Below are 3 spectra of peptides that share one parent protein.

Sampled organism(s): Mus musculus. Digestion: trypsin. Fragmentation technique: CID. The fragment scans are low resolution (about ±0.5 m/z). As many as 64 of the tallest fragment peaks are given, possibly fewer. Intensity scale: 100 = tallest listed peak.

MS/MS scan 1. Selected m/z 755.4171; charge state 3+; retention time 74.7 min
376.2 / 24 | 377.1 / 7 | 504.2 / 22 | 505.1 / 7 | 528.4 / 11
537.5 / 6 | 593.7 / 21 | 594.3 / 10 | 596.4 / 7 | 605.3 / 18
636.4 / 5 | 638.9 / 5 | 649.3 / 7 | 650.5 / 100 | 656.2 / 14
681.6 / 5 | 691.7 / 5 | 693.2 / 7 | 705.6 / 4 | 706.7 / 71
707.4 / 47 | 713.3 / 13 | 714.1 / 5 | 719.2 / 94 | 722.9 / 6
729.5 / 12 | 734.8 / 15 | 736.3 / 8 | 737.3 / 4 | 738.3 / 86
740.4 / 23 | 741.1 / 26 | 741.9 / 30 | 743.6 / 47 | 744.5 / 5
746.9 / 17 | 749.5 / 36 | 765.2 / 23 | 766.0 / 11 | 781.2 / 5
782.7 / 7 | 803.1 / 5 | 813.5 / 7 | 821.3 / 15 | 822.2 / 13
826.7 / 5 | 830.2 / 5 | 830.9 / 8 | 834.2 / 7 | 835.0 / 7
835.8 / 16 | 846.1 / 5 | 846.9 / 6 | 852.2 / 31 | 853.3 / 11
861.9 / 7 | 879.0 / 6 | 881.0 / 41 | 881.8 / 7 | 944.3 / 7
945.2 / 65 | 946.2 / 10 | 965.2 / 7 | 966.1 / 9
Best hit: [+229.1629]-EHSIETFLILSC[+57.0215]TQK[+229.1629] (secure)
Peaks accounted for: 376.2 = y1 | 377.1 = y1 13C | 504.2 = y2 | 505.1 = y2 13C | 593.7 = b8^2+ | 596.4 = y8^2+ | 605.3 = y3 | 650.5 = b9^2+ | 706.7 = b10^2+ | 749.5 = precursor-18^3+ | 765.2 = y4 | 766.0 = y4 13C | 821.3 = b12-18^2+ | 852.2 = y5 | 853.3 = y5 13C | 881.0 = b13^2+ | 945.2 = b14^2+

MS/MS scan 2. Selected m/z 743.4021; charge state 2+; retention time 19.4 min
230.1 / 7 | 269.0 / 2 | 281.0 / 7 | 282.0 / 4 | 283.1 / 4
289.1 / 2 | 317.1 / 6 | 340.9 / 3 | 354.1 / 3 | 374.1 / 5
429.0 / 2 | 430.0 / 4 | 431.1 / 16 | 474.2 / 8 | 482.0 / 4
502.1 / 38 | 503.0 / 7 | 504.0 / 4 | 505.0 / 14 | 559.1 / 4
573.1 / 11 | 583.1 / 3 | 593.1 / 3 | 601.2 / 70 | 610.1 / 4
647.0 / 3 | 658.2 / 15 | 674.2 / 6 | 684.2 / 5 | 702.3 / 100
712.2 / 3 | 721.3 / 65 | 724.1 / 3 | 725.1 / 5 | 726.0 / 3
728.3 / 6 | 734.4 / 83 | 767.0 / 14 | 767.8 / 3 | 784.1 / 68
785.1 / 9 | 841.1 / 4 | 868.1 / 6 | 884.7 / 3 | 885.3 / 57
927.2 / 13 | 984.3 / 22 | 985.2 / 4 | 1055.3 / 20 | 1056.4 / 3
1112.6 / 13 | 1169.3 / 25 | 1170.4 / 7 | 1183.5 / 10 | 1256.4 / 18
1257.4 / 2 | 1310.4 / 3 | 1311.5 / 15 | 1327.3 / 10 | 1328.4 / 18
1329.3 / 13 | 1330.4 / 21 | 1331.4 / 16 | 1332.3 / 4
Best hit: [+229.1629]-SGGAVTPQQQQR (secure)
Peaks accounted for: 289.1 = a1 | 317.1 = b1 | 374.1 = b2 | 431.1 = y3 or b3 | 474.2 = a4 | 502.1 = b4 | 503.0 = b4 13C | 559.1 = y4 | 573.1 = a5 | 583.1 = b5-18 | 601.2 = b5 | 674.2 = a6 | 684.2 = b6-18 | 702.3 = b6 | 734.4 = precursor-18^2+ | 784.1 = y6 | 785.1 = y6 13C | 885.3 = y7 | 927.2 = b8 | 984.3 = y8 | 985.2 = y8 13C | 1055.3 = y9 or b9 | 1112.6 = y10 | 1169.3 = y11 | 1170.4 = y11 13C | 1183.5 = b10 | 1311.5 = b11

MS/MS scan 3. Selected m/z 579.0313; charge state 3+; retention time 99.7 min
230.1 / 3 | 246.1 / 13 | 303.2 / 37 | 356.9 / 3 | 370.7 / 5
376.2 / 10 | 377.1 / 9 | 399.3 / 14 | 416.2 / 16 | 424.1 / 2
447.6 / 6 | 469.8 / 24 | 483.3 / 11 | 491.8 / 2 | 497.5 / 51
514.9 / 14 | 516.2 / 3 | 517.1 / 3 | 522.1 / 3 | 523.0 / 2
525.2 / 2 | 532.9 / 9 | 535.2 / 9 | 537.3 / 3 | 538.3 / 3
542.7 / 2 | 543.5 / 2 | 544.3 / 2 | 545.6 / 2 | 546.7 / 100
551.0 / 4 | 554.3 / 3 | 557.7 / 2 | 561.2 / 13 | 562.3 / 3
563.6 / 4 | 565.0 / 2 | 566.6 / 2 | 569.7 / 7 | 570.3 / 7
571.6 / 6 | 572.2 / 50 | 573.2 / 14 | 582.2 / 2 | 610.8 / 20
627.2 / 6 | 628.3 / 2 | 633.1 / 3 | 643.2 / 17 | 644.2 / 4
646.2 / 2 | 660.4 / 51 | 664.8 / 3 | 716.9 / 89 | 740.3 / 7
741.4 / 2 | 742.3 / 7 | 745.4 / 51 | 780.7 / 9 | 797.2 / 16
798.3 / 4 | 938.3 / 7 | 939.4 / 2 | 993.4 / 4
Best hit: [+229.1629]-IGLNIGPVVAGVIGAR (secure)
Peaks accounted for: 246.1 = y2 | 303.2 = y3 | 416.2 = y4 | 469.8 = y10^2+ | 497.5 = b8^2+ | 546.7 = b9^2+ | 572.2 = y6 | 582.2 = b10^2+ | 610.8 = b11^2+ | 627.2 = b4 | 628.3 = b4 13C | 643.2 = y7 | 644.2 = y7 13C | 660.4 = b12^2+ | 716.9 = b13^2+ | 740.3 = b5 | 741.4 = b5 13C | 742.3 = y8 | 745.4 = b14^2+ | 780.7 = b15^2+ | 797.2 = b6 | 798.3 = b6 13C | 993.4 = b8

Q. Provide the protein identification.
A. Adenylate cyclase type 5 (Adcy5, P84309).

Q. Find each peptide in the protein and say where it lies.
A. SGGAVTPQQQQR (57-68), EHSIETFLILSCTQK (635-649), IGLNIGPVVAGVIGAR (1178-1193).

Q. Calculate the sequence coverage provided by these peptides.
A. They cover 43 of 1262 residues (3%).